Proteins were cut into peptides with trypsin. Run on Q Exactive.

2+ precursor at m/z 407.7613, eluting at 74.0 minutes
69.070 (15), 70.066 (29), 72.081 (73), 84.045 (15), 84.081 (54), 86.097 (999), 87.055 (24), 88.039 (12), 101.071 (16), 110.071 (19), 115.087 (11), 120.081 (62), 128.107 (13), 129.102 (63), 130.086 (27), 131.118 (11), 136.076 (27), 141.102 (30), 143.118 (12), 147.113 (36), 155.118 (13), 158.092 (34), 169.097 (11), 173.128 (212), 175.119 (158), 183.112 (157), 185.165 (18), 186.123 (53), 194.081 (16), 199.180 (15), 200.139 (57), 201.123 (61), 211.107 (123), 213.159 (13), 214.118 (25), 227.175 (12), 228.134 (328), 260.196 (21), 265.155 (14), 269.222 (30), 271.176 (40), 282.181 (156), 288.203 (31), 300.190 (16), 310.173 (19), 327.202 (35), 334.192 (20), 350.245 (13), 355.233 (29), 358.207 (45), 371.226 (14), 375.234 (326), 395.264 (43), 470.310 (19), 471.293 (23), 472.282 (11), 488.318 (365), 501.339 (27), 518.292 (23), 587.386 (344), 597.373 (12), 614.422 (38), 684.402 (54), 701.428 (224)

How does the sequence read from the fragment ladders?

The precursor's neutral mass is 813.508 Da, given m/z 407.7613 and charge 2+.

y fragments, read from the C-terminus, starting with one water and one proton (19.018):
y1 175.119: +156.101 = R
y2 288.203: +113.084 = L/I
y3 375.234: +87.031 = S
y4 488.318: +113.084 = L/I
y5 587.386: +99.068 = V
y6 701.428: +114.042 = N
From the final y ion to the whole peptide (MH+): 113.09 = L/I

b series, N-terminal residue first, counted from a proton (1.007):
b2 228.134: +227.127 = a gap that may be A + R, or L/I + N, or Q + V (this step gives no order)
b3 327.202: +99.068 = V

So the match is LNVLSLR, and its mass works out to 813.507 Da. The steps do not tell L from I, so the letters chosen there are not shown by the ladders.

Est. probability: 98%
Labelled peaks: 86.097: imm L/I, 488.318: y4, 587.386: y5, 228.134: b2, 375.234: y3, 701.428: y6, 173.128: int LS-CO, 175.119: y1, 183.112: int LS-H2O, 282.181: int VLS-H2O, 211.107: b2-NH3, 72.081: imm V, 201.123: int LS, 200.139: a2, 684.402: y6-NH3, 186.123: int NV-CO, 358.207: y3-NH3, 271.176: y2-NH3, 327.202: b3, 158.092: y1-NH3, 288.203: y2, 214.118: int NV, 87.055: imm N, 471.293: y4-NH3, 310.173: b3-NH3, 470.310: y4-H2O, 185.165: int VL-CO, 300.190: int VLS, 213.159: int VL